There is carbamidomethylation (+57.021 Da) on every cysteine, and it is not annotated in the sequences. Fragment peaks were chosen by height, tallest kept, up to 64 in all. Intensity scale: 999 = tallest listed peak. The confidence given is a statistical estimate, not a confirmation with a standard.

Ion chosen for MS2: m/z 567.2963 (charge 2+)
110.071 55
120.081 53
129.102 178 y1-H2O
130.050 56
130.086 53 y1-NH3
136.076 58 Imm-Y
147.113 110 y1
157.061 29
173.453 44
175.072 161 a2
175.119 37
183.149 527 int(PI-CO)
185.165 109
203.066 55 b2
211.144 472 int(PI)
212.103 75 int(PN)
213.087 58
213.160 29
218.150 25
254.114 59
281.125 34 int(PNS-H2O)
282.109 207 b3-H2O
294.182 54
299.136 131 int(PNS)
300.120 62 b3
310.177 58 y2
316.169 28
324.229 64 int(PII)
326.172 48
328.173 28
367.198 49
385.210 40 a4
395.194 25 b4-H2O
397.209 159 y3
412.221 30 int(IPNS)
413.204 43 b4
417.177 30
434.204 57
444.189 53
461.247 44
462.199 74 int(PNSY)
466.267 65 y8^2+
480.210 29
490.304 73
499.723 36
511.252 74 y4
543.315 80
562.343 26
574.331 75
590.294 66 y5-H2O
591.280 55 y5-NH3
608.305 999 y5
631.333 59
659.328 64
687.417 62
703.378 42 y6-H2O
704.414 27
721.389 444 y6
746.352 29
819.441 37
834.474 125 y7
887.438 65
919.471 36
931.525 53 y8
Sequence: DSPIIPNSYK (near certain)
Calculated mass: 1132.5764 Da
Precursor mass error: +1.4 ppm
Matched intensity: 73%
Bonds covered: 8 of 9
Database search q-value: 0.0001
Source protein: Polysaccharide chain length determinant N-terminal domain-containing protein (HMPREF0397_1961, D5RFH6)
Residues: 149-158
Taxon: Fusobacterium nucleatum
Order not fixed by the main ion series: D1-S2

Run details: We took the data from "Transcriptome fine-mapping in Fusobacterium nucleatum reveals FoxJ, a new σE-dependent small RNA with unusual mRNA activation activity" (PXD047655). Species sampled: Fusobacterium nucleatum subsp. nucleatum ATCC 23726. Recorded for this sample: strain: ATCC 23726; material: cells; genome: NZ_CP028109.1. Protein cleavage by trypsin. Spectra from Orbitrap Fusion, fragmentation method HCD.